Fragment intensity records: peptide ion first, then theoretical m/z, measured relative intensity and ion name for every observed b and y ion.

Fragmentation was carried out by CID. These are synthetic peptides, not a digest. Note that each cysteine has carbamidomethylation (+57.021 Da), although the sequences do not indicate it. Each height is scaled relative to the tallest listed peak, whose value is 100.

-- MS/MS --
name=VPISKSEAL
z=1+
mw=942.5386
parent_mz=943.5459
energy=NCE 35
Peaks
> 310.213 5 = b_3
> 397.245 6 = b_4
> 419.214 1 = y_4
> 525.340 26 = b_5
> 547.309 8 = y_5
> 612.372 11 = b_6
> 634.341 34 = y_6
> 741.414 46 = b_7
> 747.425 4 = y_7
> 812.451 100 = b_8
> 844.477 9 = y_8

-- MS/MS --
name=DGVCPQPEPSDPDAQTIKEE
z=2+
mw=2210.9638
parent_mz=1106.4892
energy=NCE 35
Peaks
> 405.198 20 = y_3
> 432.155 7 = b_4
> 518.282 3 = y_4
> 529.208 1 = b_5
> 573.270 1 = y_10²⁺
> 619.330 13 = y_5
> 657.266 20 = b_6
> 665.312 1 = y_12²⁺
> 747.388 5 = y_6
> 754.319 2 = b_7
> 778.360 11 = y_14²⁺
> 818.425 19 = y_7
> 842.389 4 = y_15²⁺
> 883.361 32 = b_8
> 890.915 100 = y_16²⁺
> 933.452 3 = y_8
> 968.441 2 = b_18²⁺
> 970.931 83 = y_17²⁺
> 980.414 1 = b_9
> 1020.465 6 = y_18²⁺
> 1030.505 75 = y_9
> 1032.963 34 = b_19²⁺
> 1048.976 54 = y_19²⁺
> 1067.446 10 = b_10

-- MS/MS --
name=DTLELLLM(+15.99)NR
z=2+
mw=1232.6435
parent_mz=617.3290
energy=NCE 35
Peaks
> 175.119 2 = y_1
> 217.082 1 = b_2
> 289.162 19 = y_2
> 330.166 5 = b_3
> 388.228 1 = y_6²⁺
> 436.197 84 = y_3
> 452.750 3 = y_7²⁺
> 459.209 15 = b_4
> 509.292 13 = y_8²⁺
> 549.281 100 = y_4
> 572.293 29 = b_5
> 662.365 45 = y_5
> 685.377 53 = b_6
> 775.449 32 = y_6
> 798.461 46 = b_7
> 904.492 14 = y_7
> 945.496 27 = b_8
> 1017.576 3 = y_8
> 1059.539 9 = b_9
> 1118.624 1 = y_9

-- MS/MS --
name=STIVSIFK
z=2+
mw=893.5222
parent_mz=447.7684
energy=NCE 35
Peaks
> 147.113 1 = y_1
> 189.087 27 = b_2
> 247.652 1 = y_4²⁺
> 294.181 4 = y_2
> 302.171 7 = b_3
> 353.729 15 = y_6²⁺
> 401.239 8 = b_4
> 404.252 3 = y_7²⁺
> 407.265 2 = y_3
> 488.271 1 = b_5
> 494.297 21 = y_4
> 593.366 54 = y_5
> 601.356 1 = b_6
> 706.450 100 = y_6
> 748.424 2 = b_7
> 807.497 1 = y_7

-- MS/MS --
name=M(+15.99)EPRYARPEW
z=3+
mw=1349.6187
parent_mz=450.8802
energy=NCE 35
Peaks
> 205.097 5 = y_1
> 265.623 1 = b_4²⁺
> 277.085 6 = b_2
> 294.150 1 = y_4²⁺
> 329.669 1 = y_5²⁺
> 334.140 1 = y_2
> 347.155 1 = b_5²⁺
> 374.138 1 = b_3
> 411.201 1 = y_6²⁺
> 460.724 1 = b_7²⁺
> 489.251 1 = y_7²⁺
> 509.250 1 = b_8²⁺
> 530.239 1 = b_4
> 537.778 100 = y_8²⁺
> 573.772 14 = b_9²⁺
> 587.294 3 = y_4
> 602.299 14 = y_9²⁺
> 658.331 1 = y_5
> 693.302 1 = b_5
> 764.340 1 = b_6
> 821.394 1 = y_6